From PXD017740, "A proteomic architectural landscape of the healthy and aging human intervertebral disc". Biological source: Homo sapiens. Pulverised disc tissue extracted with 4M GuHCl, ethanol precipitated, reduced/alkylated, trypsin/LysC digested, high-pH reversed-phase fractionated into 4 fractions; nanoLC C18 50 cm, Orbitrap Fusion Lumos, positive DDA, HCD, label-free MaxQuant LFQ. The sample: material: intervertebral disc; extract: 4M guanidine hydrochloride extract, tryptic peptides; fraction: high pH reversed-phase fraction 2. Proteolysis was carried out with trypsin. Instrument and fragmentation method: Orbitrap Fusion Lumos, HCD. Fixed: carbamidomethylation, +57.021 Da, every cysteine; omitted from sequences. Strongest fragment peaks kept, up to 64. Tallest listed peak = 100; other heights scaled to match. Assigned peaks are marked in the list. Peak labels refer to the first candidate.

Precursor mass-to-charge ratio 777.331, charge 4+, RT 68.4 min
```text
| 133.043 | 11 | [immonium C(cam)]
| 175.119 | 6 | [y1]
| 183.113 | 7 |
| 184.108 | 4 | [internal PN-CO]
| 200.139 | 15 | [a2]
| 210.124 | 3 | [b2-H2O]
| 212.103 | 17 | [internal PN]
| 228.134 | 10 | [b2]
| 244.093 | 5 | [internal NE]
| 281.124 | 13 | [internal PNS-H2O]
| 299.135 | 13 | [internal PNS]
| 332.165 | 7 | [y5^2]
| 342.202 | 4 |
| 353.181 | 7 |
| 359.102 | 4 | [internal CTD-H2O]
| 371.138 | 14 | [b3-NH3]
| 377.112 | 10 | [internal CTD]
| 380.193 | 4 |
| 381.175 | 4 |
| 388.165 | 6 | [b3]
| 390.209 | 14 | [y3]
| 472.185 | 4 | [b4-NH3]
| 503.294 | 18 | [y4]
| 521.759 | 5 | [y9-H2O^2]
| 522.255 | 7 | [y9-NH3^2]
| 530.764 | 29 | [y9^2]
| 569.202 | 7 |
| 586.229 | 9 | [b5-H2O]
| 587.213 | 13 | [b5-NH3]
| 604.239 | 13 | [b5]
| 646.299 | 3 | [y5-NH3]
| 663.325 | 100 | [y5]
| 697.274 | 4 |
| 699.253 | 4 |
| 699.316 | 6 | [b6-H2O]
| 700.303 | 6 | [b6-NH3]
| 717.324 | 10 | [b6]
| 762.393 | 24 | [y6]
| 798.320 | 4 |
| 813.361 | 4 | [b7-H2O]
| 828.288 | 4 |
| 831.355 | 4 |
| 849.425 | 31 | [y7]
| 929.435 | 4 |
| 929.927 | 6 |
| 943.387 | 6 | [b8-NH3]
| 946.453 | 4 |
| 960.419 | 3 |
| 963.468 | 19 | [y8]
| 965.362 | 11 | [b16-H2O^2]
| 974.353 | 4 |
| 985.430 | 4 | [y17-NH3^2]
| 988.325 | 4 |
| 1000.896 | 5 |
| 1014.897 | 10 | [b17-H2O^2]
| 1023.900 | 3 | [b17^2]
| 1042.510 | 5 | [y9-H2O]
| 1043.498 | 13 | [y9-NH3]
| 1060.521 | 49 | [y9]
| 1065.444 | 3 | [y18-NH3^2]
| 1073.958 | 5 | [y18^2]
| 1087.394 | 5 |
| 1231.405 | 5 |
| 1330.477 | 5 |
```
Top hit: QVCTDINECETGQHN(deam)CVPNSVCINTR (more likely than not, 65%); else QVCTDINECETGQ(deam)HNCVPNSVCINTR (less likely, 30%)
From protein: Cartilage oligomeric matrix protein (COMP, P49747)
Residues: 176-201
Protein's organism: Homo sapiens